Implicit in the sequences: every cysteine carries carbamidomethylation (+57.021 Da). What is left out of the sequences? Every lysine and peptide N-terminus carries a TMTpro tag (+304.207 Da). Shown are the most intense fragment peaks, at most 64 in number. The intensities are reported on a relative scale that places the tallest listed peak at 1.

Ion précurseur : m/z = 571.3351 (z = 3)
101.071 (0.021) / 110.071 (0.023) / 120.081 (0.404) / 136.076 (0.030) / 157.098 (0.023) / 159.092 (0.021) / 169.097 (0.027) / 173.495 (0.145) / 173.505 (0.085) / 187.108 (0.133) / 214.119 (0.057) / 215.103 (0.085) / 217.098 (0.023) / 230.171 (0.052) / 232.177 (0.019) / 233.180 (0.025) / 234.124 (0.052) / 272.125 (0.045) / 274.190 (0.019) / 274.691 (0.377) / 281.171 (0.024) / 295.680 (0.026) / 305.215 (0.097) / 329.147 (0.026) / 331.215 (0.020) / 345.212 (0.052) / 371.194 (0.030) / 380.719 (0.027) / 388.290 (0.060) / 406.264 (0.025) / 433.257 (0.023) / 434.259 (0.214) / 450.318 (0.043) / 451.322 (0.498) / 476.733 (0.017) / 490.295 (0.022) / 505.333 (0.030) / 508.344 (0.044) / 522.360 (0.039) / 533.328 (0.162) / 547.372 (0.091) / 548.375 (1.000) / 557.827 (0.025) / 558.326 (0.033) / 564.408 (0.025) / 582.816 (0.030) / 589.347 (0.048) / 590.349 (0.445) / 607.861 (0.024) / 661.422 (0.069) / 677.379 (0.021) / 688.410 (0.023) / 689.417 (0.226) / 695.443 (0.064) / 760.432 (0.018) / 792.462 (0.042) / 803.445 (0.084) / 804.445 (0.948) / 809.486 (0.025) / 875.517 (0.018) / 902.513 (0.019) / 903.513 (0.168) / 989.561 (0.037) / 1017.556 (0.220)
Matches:
  EVGVDVNFPK [firm]
Modifications: only the fixed ones
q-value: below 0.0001
Measured neutral mass: 1710.983 Da
Residues the ladder does not order: none
Peaks accounted for:
120.081  Imm-F
157.098  VG internal
187.108  VD-CO internal
214.119  VN internal
215.103  VD internal
272.125  GVD internal
274.691  y2(2+)
305.215  intact tag
329.147  DVN internal
371.194  VGVD internal
406.264  a1
434.259  b1
451.322  y1
505.333  a2
533.328  b2
548.375  y2
590.349  b3
661.422  a4
689.417  b4
695.443  y3
792.462  y4-NH3
804.445  b5
809.486  y4
875.517  a6
903.513  b6
989.561  a7
1017.556  b7

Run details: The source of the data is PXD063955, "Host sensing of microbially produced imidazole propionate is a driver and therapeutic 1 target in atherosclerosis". Taxonomy: Mus musculus. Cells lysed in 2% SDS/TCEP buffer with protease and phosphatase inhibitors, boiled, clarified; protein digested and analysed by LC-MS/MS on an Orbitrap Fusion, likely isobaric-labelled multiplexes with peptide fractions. Protease: trypsin. Recorded with HCD fragmentation (instrument: Orbitrap Fusion).